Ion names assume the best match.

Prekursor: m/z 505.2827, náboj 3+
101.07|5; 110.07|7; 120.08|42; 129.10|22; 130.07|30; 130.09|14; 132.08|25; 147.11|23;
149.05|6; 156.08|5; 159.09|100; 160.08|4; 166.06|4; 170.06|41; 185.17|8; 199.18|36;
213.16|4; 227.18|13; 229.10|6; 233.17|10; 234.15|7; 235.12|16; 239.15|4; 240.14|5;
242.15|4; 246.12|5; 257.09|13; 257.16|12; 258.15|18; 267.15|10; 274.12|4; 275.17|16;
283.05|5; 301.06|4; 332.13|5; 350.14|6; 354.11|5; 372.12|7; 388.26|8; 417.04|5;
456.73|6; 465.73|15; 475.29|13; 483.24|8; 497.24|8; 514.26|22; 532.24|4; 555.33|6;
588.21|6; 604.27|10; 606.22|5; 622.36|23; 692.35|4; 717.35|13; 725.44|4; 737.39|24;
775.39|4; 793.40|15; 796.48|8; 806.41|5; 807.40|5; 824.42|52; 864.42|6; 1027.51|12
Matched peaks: 110.07 Imm-H, 120.08 Imm-F, 129.10 y1-H2O, 130.09 y1-NH3, 147.11 y1, 199.18 a2, 227.18 b2, 234.15 y2, 456.73 y8-H2O++, 465.73 y8++, 514.26 y9++, 692.35 y6, 775.39 y7-H2O, 793.40 y7, 1027.51 y9
Shortlist: {"IILFPHTTEEVSK": "firm, 99%"}
Chemical formula: C70H112N16O21
Calculated monoisotopic mass: 1512.8188 Da
Matched intensity: 29%
Bond coverage: 7 of 12
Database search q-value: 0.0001
Protein's organism: Saccharomyces cerevisiae
Measured neutral mass: 1512.826 Da
Residues the ladder does not order: L3-F4, T8-V11
Another precursor seems to contribute: WSDFSLQK, 2+, precursor 505.75. Ions: 274.12 b2, 275.17 y2, 388.26 y3, 475.29 y4, 622.36 y5, 737.39 y6, 824.42 y7

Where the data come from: Sampled organism(s): Saccharomyces cerevisiae. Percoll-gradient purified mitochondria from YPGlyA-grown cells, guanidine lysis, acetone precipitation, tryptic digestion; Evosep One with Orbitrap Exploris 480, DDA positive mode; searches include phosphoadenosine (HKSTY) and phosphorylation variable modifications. The sample: material: mitochondria; genotype: fmp40 deletion; method: Orbitrap Exploris 480, DDA positive mode. Cleavage enzyme: trypsin. The data were collected using HCD fragmentation.